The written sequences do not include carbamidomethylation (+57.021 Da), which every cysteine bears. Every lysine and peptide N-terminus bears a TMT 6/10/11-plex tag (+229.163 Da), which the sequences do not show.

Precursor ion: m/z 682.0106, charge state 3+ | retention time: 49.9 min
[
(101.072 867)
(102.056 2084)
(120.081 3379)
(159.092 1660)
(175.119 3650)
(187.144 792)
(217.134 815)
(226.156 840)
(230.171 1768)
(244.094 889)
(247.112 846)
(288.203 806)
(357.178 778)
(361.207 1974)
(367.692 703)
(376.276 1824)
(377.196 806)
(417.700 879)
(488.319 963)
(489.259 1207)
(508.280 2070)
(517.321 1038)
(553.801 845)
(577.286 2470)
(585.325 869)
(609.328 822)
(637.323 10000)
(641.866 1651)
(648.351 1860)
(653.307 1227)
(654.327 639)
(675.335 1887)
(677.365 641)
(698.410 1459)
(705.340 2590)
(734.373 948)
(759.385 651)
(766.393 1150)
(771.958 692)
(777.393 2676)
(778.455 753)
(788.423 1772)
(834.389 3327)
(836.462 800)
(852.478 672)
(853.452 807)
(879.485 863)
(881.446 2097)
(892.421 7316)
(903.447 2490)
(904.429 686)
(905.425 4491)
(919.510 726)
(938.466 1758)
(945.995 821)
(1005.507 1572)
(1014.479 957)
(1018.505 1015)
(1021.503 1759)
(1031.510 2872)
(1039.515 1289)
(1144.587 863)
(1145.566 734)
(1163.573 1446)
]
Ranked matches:
1. MFEPFGTIDECTVLR - 0.99
Calculated mass: 2043.0008 Da
Intensity explained: 50%
Cleavages seen: 13 of 14
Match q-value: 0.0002
Identified fragments:
[
(101.072 867) unknown
(102.056 2084) immonium E
(120.081 3379) immonium F
(159.092 1660) unknown
(175.119 3650) y1
(187.144 792) unknown
(217.134 815) unknown
(226.156 840) unknown
(230.171 1768) cleaved tag
(244.094 889) unknown
(247.112 846) unknown
(288.203 806) y2
(357.178 778) unknown
(361.207 1974) b1
(367.692 703) unknown
(376.276 1824) unknown
(377.196 806) unknown
(417.700 879) unknown
(488.319 963) y4
(489.259 1207) unknown
(508.280 2070) b2
(517.321 1038) unknown
(553.801 845) unknown
(577.286 2470) unknown
(585.325 869) unknown
(609.328 822) a3
(637.323 10000) b3
(641.866 1651) unknown
(648.351 1860) y5
(653.307 1227) unknown
(654.327 639) unknown
(675.335 1887) unknown
(677.365 641) unknown
(698.410 1459) unknown
(705.340 2590) unknown
(734.373 948) b4
(759.385 651) y6-18
(766.393 1150) unknown
(771.958 692) unknown
(777.393 2676) y6
(778.455 753) unknown
(788.423 1772) unknown
(834.389 3327) unknown
(836.462 800) unknown
(852.478 672) unknown
(853.452 807) a5
(879.485 863) unknown
(881.446 2097) b5
(892.421 7316) y7
(903.447 2490) unknown
(904.429 686) unknown
(905.425 4491) unknown
(919.510 726) unknown
(938.466 1758) b6
(945.995 821) unknown
(1005.507 1572) y8
(1014.479 957) unknown
(1018.505 1015) unknown
(1021.503 1759) b7-18
(1031.510 2872) unknown
(1039.515 1289) b7
(1144.587 863) unknown
(1145.566 734) y10-18
(1163.573 1446) y10
]

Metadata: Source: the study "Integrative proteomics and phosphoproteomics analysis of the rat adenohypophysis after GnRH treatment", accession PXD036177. organism=Rattus norvegicus. Protease for the digest: trypsin. The spectra come from Q Exactive HF, and fragmentation was by HCD.